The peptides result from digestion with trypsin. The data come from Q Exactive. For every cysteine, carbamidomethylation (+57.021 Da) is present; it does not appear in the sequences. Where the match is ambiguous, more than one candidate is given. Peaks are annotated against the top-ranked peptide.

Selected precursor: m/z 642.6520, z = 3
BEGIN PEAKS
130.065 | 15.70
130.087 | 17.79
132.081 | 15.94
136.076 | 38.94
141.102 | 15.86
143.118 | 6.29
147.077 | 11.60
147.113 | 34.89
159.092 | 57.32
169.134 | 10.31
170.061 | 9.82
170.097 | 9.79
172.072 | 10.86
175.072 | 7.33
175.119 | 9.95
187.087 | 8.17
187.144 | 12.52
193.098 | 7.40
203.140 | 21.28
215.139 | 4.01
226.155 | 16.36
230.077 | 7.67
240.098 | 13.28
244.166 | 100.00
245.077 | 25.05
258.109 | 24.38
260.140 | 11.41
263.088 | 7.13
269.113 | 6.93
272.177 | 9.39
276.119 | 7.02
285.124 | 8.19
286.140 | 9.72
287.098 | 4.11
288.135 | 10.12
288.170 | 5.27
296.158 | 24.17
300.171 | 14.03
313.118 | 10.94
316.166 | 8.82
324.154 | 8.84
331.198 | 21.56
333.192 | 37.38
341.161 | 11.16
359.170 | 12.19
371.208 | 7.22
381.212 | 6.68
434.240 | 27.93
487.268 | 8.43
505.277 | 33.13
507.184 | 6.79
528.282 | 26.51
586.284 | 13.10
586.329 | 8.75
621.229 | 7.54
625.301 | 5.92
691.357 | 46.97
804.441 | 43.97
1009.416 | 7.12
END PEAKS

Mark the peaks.
147.113 = y1; 333.192 = y2; 434.240 = y3; 505.277 = y4; 691.357 = y5; 804.441 = y6; 175.072 = b2; 276.119 = b3; 1009.416 = b10; 130.087 = y1-NH3; 316.166 = y2-NH3; 487.268 = y4-H2O; 258.109 = b3-H2O; 147.077 = a2; 172.072 = int NG; 187.144 = int TL-CO; 215.139 = int TL; 230.077 = int DN; 260.140 = int TW-CO; 272.177 = int IW-CO; 287.098 = int DNG; 288.135 = int TW; 300.171 = int IW; 341.161 = int WAT-H2O; 359.170 = int WAT; 371.208 = int IWA; 136.076 = immonium Y; 159.092 = immonium W

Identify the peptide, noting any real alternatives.
#1 SSTLNGYDNGIIWATWK (firm)

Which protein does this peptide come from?
Fibrinogen gamma chain (FGG, F6W2Y1), residues 390 to 406.